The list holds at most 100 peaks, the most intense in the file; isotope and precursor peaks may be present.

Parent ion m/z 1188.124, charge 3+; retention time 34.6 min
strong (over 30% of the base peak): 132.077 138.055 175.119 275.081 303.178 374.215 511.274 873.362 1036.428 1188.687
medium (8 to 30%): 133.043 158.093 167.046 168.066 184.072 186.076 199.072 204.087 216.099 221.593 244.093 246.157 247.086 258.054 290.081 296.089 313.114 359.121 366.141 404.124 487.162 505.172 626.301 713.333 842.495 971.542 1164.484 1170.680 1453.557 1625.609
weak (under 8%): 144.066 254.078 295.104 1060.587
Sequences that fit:
1. NC(+57.02)ETNTDDQLIC(+57.02)MNNNGDC(+57.02)EQYC(+57.02)SDHAGAR (0.99)
Calculated mass: 3561.3344 Da | Matched intensity: 57% | Backbone bonds with an ion: 15 of 29 | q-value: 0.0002 | Observed mass: 3561.350 Da
Assigned peaks: 175.12: y1 +R, 246.16: y2 +A, 303.18: y3 +G, 374.22: y4 +A, 511.27: y5 +H, 626.30: y6 +D, 713.33: y7 +S, 873.36: y8 +C(+57.02), 1036.43: y9 +Y, 1164.48: y10 +Q, 1453.56: y12 +C(+57.02)E, 1625.61: y14 +GD, 275.08: b2 +NC(+57.02), 404.12: b3 +E, 505.17: b4 +T, 158.09: y1-NH3, 258.05: b2-NH3, 487.16: b4-H2O, 247.09: a2, 216.10: TN internal, 244.09: DQ internal, 290.08: C(+57.02)E internal, 359.12: DDQ internal, 133.04: immonium C(cam)

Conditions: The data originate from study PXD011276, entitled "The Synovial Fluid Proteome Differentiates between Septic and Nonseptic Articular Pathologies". The sample material stems from Equus caballus. Sample details: material: synovial fluid; health: osteochondrosis; extract: ProteoMiner low-abundance protein enrichment, on-bead tryptic digest. Protein digestion was performed with trypsin. Instrument for these spectra: Q Exactive.